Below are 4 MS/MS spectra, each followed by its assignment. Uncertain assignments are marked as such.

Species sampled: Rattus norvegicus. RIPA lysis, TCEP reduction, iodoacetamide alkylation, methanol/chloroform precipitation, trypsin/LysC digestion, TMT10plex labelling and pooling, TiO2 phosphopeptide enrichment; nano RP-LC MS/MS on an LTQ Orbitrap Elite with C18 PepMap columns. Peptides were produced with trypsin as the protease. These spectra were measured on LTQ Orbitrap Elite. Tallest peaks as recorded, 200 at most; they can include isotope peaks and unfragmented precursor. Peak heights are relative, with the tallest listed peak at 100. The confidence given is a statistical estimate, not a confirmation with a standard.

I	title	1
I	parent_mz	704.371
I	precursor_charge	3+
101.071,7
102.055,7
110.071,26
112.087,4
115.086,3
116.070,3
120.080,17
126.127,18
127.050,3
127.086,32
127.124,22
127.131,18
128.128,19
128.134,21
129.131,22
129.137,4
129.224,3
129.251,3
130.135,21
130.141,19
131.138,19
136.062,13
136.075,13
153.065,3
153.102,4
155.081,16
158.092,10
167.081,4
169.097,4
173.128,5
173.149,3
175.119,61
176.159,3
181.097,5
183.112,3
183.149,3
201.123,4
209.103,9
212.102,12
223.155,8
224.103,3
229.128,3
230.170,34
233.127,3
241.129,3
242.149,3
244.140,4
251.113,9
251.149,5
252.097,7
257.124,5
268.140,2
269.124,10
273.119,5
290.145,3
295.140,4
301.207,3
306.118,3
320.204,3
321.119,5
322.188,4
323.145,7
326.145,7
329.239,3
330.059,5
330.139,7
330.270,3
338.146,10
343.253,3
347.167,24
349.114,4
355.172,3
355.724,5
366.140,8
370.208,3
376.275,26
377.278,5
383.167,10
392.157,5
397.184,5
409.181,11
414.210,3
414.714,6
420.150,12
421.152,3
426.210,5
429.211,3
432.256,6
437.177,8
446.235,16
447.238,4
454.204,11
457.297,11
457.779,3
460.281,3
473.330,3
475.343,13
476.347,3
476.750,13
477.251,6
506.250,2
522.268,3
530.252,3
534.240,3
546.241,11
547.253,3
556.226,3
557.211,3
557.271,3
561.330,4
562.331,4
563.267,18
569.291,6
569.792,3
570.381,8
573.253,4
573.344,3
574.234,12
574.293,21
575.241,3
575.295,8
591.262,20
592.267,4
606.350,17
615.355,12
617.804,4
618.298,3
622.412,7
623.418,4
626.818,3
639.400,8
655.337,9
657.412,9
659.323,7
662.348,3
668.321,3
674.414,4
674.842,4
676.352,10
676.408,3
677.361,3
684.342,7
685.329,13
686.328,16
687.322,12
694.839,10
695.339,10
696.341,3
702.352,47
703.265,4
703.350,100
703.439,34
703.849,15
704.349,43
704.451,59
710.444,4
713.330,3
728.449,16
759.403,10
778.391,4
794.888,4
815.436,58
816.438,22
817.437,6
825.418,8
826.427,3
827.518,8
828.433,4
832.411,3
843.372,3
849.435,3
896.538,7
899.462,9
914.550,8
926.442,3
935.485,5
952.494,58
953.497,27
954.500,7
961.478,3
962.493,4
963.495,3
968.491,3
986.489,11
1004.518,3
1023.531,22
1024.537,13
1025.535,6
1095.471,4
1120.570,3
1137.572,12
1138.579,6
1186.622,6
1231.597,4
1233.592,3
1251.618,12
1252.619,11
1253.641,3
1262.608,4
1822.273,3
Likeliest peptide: [TMT6plex]-NIISAVSLSAS[Phospho]PTELGSR
ID confidence: 98%
Close rivals: -
Matched peaks: 175.119 = y1 | 432.256 = y4 | 662.348 = y6 | 759.403 = y7 | 457.297 = b2 | 570.381 = b3 | 657.412 = b4 | 728.449 = b5 | 827.518 = b6 | 914.550 = b7 | 158.092 = y1-NH3 | 244.140 = y2-H2O | 414.714 = y8-H3PO4²⁺ | 899.462 = y9-H3PO4 | 986.489 = y10-H3PO4 | 639.400 = b4-H2O | 710.444 = b5-H2O | 896.538 = b7-H2O | 102.055 = Imm-E | 112.087 = Imm-R-NH3 | 230.170 = cleaved tag | 126.127 = reporter ion | 127.124 = reporter ion | 127.131 = reporter ion | 128.128 = reporter ion | 128.134 = reporter ion | 129.131 = reporter ion | 129.137 = reporter ion | 130.135 = reporter ion | 130.141 = reporter ion | 131.138 = reporter ion

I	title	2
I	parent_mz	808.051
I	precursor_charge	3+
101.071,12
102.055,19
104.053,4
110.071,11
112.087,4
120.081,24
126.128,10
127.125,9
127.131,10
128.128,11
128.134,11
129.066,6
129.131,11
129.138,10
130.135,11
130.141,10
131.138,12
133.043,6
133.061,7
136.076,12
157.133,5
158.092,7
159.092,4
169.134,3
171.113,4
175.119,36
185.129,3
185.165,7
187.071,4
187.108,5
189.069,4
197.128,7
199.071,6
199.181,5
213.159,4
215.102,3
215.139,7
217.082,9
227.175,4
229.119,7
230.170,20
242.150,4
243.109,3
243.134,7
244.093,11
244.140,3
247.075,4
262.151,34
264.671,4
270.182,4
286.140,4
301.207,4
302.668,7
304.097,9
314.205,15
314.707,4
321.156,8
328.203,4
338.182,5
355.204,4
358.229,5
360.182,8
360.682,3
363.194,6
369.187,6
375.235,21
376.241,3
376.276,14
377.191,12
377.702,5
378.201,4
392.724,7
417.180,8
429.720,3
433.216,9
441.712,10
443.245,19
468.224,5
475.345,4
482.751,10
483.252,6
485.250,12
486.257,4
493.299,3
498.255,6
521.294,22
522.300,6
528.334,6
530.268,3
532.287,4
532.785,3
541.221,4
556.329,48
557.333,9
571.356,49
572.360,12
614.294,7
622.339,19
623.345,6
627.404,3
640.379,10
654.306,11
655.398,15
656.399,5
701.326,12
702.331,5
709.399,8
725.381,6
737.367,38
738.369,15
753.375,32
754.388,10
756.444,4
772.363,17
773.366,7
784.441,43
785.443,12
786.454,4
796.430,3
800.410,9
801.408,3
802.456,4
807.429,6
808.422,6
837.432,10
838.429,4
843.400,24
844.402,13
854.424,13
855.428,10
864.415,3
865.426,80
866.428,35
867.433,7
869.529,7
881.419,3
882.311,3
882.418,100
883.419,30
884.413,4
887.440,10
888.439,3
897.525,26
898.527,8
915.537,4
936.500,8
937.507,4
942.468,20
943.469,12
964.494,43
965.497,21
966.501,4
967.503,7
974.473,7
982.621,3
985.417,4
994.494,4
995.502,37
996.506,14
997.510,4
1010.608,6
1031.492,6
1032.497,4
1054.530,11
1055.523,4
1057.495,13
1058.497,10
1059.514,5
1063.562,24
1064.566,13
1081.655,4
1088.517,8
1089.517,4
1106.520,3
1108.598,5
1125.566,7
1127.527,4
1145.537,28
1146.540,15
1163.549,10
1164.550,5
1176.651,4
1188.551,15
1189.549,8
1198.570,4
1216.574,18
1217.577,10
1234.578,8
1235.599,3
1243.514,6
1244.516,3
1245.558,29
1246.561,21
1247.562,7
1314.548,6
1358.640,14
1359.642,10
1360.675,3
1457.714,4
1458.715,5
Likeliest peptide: [TMT6plex]-SGS[Phospho]IVELLAGGGSSC[Carbamidomethyl]S[Phospho]PVLSR
ID confidence: 85%
Close rivals: [TMT6plex]-S[Phospho]GSIVELLAGGGSSC[Carbamidomethyl]S[Phospho]PVLSR, 10%
Matched peaks under the best match: 175.119 = y1 | 262.151 = y2 | 375.235 = y3 | 571.356 = y5 | 985.417 = y8 | 1243.514 = y12 | 1314.548 = y13 | 541.221 = b3 | 654.306 = b4 | 753.375 = b5 | 882.418 = b6 | 995.502 = b7 | 158.092 = y1-NH3 | 244.140 = y2-H2O | 640.379 = y6-H3PO4 | 800.410 = y7-H3PO4 | 887.440 = y8-H3PO4 | 974.473 = y9-H3PO4 | 1031.492 = y10-H3PO4 | 1088.517 = y11-H3PO4 | 1145.537 = y12-H3PO4 | 1216.574 = y13-H3PO4 | 443.245 = b3-H3PO4 | 556.329 = b4-H3PO4 | 655.398 = b5-H3PO4 | 784.441 = b6-H3PO4 | 864.415 = b6-H2O | 897.525 = b7-H3PO4 | 1010.608 = b8-H3PO4 | 1081.655 = b9-H3PO4 | 725.381 = a5 | 854.424 = a6 | 967.503 = a7 | 101.071 = int. AG-CO | 129.066 = int. AG | 157.133 = int. LA-CO | 169.134 = int. PV-CO | 185.129 = int. LA | 185.165 = int. IV-CO | 197.128 = int. PV | 199.181 = int. LL-CO | 213.159 = int. IV | 215.139 = int. EL-CO | 227.175 = int. LL | 229.119 = int. VE | 242.150 = int. LAG | 243.109 = int. AGGG | 243.134 = int. EL | 102.055 = Imm-E | 112.087 = Imm-R-NH3 | 133.043 = Imm-C(cam) | 230.170 = cleaved tag | 126.128 = reporter ion | 127.125 = reporter ion | 127.131 = reporter ion | 128.128 = reporter ion | 128.134 = reporter ion | 129.131 = reporter ion | 129.138 = reporter ion | 130.135 = reporter ion | 130.141 = reporter ion | 131.138 = reporter ion | 376.241 = y3 13C | 557.333 = b4-H3PO4 13C | 572.360 = y5 13C | 656.399 = b5-H3PO4 13C | 785.443 = b6-H3PO4 13C | 801.408 = y7-H3PO4 13C | 855.428 = a6 13C | 883.419 = b6 13C | 888.439 = y8-H3PO4 13C | 898.527 = b7-H3PO4 13C | 996.506 = b7 13C | 997.510 = b7 13C2 | 1032.497 = y10-H3PO4 13C | 1089.517 = y11-H3PO4 13C | 1146.540 = y12-H3PO4 13C | 1217.577 = y13-H3PO4 13C | 1244.516 = y12 13C

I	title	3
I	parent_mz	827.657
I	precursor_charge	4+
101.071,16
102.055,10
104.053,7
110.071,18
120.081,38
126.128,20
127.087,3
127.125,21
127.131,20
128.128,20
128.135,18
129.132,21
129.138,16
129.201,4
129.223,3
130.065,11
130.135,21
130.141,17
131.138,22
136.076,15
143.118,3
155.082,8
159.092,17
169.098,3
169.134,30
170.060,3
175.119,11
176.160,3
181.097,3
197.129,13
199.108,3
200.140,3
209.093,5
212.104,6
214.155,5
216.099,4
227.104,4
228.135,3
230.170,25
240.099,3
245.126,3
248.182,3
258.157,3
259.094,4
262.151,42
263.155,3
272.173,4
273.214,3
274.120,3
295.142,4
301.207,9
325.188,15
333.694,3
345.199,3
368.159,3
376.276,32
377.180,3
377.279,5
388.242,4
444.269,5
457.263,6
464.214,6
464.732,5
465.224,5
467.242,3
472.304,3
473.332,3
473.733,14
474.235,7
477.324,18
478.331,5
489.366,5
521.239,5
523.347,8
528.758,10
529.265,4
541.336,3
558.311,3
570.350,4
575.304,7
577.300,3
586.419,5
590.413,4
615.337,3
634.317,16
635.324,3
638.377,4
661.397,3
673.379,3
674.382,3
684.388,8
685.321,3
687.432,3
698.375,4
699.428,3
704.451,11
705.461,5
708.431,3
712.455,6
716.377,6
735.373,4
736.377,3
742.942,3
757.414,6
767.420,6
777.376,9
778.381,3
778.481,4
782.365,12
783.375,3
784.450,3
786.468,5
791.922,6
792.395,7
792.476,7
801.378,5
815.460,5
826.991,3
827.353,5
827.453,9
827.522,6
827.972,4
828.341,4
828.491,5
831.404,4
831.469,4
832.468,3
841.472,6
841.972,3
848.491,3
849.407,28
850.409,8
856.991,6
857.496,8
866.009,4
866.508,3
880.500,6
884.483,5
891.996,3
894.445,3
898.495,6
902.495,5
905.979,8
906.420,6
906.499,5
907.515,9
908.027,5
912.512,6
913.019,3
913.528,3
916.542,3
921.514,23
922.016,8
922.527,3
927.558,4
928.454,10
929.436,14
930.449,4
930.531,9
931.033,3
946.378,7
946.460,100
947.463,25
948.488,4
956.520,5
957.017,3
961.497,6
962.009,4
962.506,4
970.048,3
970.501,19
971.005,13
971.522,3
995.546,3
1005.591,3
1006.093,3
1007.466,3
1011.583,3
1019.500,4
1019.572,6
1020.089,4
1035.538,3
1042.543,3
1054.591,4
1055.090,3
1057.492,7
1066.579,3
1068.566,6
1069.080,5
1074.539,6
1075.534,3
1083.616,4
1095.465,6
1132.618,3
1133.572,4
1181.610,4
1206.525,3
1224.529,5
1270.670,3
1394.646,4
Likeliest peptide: [TMT6plex]-ASS[Phospho]LNFLNK[TMT6plex]S[Phospho]VEEPVQPGGTGLSDSR
ID confidence: 95%
Close rivals: -
Matched peaks: 175.119 = y1 | 262.151 = y2 | 377.180 = y3 | 464.214 = y4 | 577.300 = y5 | 634.317 = y6 | 735.373 = y7 | 792.395 = y8 | 849.407 = y9 | 946.460 = y10 | 473.733 = y10²⁺ | 301.207 = b1 | 388.242 = b2 | 782.365 = b5 | 929.436 = b6 | 757.414 = b9²⁺ | 1019.500 = b13²⁺ | 245.126 = y2-NH3 | 831.404 = y9-H2O | 928.454 = y10-H2O | 464.732 = y10-H2O²⁺ | 465.224 = y10-NH3²⁺ | 1057.492 = y11-NH3 | 528.758 = y11-H2O²⁺ | 457.263 = b3-H3PO4 | 570.350 = b4-H3PO4 | 684.388 = b5-H3PO4 | 708.431 = b9-H3PO4²⁺ | 791.922 = b10-H3PO4²⁺ | 905.979 = b12-H3PO4²⁺ | 970.501 = b13-H3PO4²⁺ | 1068.566 = b15-H3PO4²⁺ | 273.214 = a1 | 127.087 = int. PG-CO | 155.082 = int. PG | 169.134 = int. PV-CO | 197.129 = int. PV | 199.108 = int. EP-CO | 200.140 = int. LN-CO | 209.093 = int. EP-H2O | 212.104 = int. PGG | 216.099 = int. GGT | 227.104 = int. EP | 228.135 = int. LN | 259.094 = int. EE | 325.188 = int. PVQ | 101.071 = Imm-Q | 102.055 = Imm-E | 120.081 = Imm-F | 230.170 = cleaved tag | 126.128 = reporter ion | 127.125 = reporter ion | 127.131 = reporter ion | 128.128 = reporter ion | 128.135 = reporter ion | 129.132 = reporter ion | 129.138 = reporter ion | 130.135 = reporter ion | 130.141 = reporter ion | 131.138 = reporter ion | 263.155 = y2 13C | 474.235 = y10²⁺ 13C | 635.324 = y6 13C | 736.377 = y7 13C | 783.375 = b5 13C | 850.409 = y9 13C | 947.463 = y10 13C | 971.005 = b13-H3PO4²⁺ 13C

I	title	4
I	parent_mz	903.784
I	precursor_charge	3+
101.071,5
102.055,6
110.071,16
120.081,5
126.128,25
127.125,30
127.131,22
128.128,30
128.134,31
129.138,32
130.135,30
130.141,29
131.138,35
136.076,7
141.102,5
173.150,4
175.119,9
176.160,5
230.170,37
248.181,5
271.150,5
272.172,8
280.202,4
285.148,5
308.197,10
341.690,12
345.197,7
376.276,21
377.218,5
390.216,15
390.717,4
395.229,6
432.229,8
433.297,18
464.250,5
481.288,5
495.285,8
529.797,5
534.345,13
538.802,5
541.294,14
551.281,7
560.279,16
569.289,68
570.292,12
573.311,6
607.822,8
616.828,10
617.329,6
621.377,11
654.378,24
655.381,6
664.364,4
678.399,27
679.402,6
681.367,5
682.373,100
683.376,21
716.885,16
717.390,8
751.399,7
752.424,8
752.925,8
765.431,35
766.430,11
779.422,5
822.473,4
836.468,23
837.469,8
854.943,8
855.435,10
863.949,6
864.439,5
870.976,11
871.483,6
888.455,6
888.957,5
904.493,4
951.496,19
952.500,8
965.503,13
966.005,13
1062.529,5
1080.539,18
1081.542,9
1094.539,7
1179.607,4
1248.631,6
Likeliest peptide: [TMT6plex]-DSHLPPLS[Phospho]SSLSVEDASGSTGK[TMT6plex]
ID confidence: 55%
Close rivals: [TMT6plex]-DSHLPPLSS[Phospho]SLSVEDASGSTGK[TMT6plex], 40%; [TMT6plex]-DSHLPPLSSS[Phospho]LSVEDASGSTGK[TMT6plex], 5%
Matched peaks under the best match: 376.276 = y1 | 433.297 = y2 | 534.345 = y3 | 621.377 = y4 | 678.399 = y5 | 765.431 = y6 | 836.468 = y7 | 951.496 = y8 | 1080.539 = y9 | 1179.607 = y10 | 345.197 = b1 | 432.229 = b2 | 569.289 = b3 | 285.148 = b3²⁺ | 682.373 = b4 | 341.690 = b4²⁺ | 779.422 = b5 | 390.216 = b5²⁺ | 495.285 = b7²⁺ | 1062.529 = y9-H2O | 1248.631 = y11-H2O | 965.503 = y18-H3PO4²⁺ | 551.281 = b3-H2O | 664.364 = b4-H2O | 529.797 = b8-H3PO4²⁺ | 573.311 = b9-H3PO4²⁺ | 616.828 = b10-H3PO4²⁺ | 716.885 = b12-H3PO4²⁺ | 888.455 = b15-H3PO4²⁺ | 541.294 = a3 | 654.378 = a4 | 308.197 = int. LPP | 102.055 = Imm-E | 110.071 = Imm-H | 230.170 = cleaved tag | 126.128 = reporter ion | 127.125 = reporter ion | 127.131 = reporter ion | 128.128 = reporter ion | 128.134 = reporter ion | 129.138 = reporter ion | 130.135 = reporter ion | 130.141 = reporter ion | 131.138 = reporter ion | 390.717 = b5²⁺ 13C | 570.292 = b3 13C | 617.329 = b10-H3PO4²⁺ 13C | 655.381 = a4 13C | 679.402 = y5 13C | 683.376 = b4 13C | 717.390 = b12-H3PO4²⁺ 13C | 766.430 = y6 13C | 837.469 = y7 13C | 888.957 = b15-H3PO4²⁺ 13C | 952.500 = y8 13C | 966.005 = y18-H3PO4²⁺ 13C | 1081.542 = y9 13C